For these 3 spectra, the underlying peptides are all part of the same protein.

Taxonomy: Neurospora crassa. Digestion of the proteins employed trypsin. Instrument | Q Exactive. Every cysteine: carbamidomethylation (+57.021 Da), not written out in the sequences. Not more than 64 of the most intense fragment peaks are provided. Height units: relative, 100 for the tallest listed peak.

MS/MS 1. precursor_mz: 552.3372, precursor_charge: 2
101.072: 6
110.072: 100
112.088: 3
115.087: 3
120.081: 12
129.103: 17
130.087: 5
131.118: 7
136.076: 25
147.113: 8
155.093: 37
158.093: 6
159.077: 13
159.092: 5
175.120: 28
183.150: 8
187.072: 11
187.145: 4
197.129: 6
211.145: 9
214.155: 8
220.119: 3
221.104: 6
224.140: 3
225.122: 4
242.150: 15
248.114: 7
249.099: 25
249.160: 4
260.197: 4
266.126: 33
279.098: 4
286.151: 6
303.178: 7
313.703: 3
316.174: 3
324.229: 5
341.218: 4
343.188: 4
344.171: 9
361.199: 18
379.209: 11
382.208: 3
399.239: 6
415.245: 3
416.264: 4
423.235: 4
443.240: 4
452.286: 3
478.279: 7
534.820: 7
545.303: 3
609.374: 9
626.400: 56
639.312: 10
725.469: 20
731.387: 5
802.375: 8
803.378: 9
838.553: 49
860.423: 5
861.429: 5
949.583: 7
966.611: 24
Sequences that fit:
1. HQLVPILQR (confidence 0.99)
Explained peaks:
110.07 imm(H)
626.40 y5
838.55 y7
266.13 b2
175.12 y1
249.10 b2-17
966.61 y8
725.47 y6
361.20 b3-18
242.15 int. QL
379.21 b3
609.37 y5-17
211.15 int. PI
214.16 int. QL-28
183.15 int. PI-28
303.18 y2
949.58 y8-17
248.11 b2-18
478.28 b4
286.15 y2-17
399.24 y3-17
101.07 imm(Q)
158.09 y1-17
197.13 int. VP
324.23 int. PIL
416.26 y3
341.22 int. QLV
112.09 imm(R-17)
452.29 int. PILQ
313.70 y5^2

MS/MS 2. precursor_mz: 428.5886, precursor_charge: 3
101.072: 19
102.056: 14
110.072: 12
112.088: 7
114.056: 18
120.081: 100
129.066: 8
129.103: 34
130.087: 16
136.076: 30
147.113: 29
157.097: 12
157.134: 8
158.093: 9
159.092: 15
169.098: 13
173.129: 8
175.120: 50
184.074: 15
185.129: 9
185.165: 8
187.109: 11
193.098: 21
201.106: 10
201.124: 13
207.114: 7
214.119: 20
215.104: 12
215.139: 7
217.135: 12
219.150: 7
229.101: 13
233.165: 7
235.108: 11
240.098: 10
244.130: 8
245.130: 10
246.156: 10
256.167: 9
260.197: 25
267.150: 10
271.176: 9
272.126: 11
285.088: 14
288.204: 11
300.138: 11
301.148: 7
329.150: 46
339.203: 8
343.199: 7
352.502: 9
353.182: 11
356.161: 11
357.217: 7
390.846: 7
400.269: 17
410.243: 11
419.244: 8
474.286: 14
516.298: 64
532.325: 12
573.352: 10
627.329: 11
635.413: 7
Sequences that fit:
1. VTAALALQPMIR (confidence 0.99)
Explained peaks:
516.30 y4
175.12 y1
101.07 imm(Q)
201.12 b2
288.20 y2
627.33 y5-17
158.09 y1-17
271.18 y2-17
419.24 y3
173.13 a2
343.20 b4
112.09 imm(R-17)

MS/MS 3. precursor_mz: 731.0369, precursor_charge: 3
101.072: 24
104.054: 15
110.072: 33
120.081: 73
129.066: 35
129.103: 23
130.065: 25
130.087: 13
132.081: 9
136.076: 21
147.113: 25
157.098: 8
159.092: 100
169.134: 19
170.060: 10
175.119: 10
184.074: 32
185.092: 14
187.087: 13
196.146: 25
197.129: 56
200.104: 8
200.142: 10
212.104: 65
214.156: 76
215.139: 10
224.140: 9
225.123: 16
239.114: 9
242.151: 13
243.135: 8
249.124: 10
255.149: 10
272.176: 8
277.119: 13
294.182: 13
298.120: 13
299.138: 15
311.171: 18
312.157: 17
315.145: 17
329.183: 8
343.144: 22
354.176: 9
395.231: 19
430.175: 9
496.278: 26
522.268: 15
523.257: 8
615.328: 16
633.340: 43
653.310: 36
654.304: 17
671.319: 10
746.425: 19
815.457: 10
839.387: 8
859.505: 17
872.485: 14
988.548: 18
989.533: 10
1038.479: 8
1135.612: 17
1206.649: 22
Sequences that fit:
1. QISPNMWQAFELIHTTFK (confidence 0.99)
Explained peaks:
159.09 imm(W)
214.16 a2
120.08 imm(F)
212.10 int. PN
633.34 y5
653.31 b6-18
110.07 imm(H)
496.28 y4
147.11 y1
101.07 a1
129.10 y1-18
1206.65 y10
343.14 int. PNM
395.23 y3
746.43 y6
311.17 b3-18
988.55 y8
315.15 int. WQ
859.51 y7
1135.61 y9
312.16 b3-17
225.12 b2-17
615.33 y5-18
299.14 int. SPN
522.27 b5-18
104.05 imm(M)
185.09 int. SP
242.15 b2
294.18 y2
277.12 int. FE
130.09 y1-17
215.14 int. EL-28
249.12 int. TF
671.32 b6
224.14 b2-18
239.11 int. HT
430.18 int. SPNM
329.18 b3
157.10 int. SP-28
200.10 int. QA
243.14 int. EL
523.26 b5-17
839.39 b7-18
1038.48 b9-18

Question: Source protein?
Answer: Nonsense-mediated mRNA decay protein (NCU01939, Q7SDN4).

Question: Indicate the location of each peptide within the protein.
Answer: HQLVPILQR (106-114), VTAALALQPMIR (527-538), QISPNMWQAFELIHTTFK (691-708).

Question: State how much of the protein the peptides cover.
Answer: 4% coverage, from 39 of 1047 residues.